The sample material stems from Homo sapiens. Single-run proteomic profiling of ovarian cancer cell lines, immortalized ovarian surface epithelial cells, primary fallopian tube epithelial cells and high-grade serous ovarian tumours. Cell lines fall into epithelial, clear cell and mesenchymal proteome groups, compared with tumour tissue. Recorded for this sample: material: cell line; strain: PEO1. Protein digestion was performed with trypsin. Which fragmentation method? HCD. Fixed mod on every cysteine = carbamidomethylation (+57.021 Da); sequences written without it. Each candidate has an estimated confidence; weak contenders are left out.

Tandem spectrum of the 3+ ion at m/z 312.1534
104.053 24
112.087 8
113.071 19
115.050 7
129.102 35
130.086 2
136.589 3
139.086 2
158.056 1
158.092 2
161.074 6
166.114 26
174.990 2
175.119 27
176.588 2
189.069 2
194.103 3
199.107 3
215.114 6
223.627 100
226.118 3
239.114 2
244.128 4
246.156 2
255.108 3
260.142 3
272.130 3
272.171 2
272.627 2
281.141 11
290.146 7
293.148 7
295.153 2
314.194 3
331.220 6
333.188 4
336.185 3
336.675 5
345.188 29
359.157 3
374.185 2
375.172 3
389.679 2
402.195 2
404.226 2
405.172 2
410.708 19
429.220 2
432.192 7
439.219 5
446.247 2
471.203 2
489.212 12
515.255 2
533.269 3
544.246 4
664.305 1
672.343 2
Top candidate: GGMKDDRR
Conf.: good, 90%
Alternative assignments: -
Precursor error: -7.1 ppm
Cleavages seen: 7 of 7
Neutral mass: 933.438 Da
Order not fixed by the main ion series: none
Peak assignments: 175.12 y1; 331.22 y2; 166.11 y2++; 446.25 y3; 223.63 y3++; 281.14 y4++; 345.19 y5++; 410.71 y6++; 439.22 y7++; 293.15 y7+++; 115.05 b2; 374.19 b4; 489.21 b5; 158.09 y1-NH3; 314.19 y2-NH3; 429.22 y3-NH3; 215.11 y3-NH3++; 544.25 y4-NH3; 272.63 y4-NH3++; 672.34 y5-NH3; 336.19 y5-H2O++; 336.68 y5-NH3++; 402.20 y6-NH3++; 471.20 b5-H2O; 161.07 int. GM-CO; 189.07 int. GM; 244.13 int. KD; 260.14 int. MK; 359.16 int. KDD; 375.17 int. MKD; 432.19 int. GMKD; 515.26 int. KDDR; 104.05 immonium M; 112.09 immonium R-NH3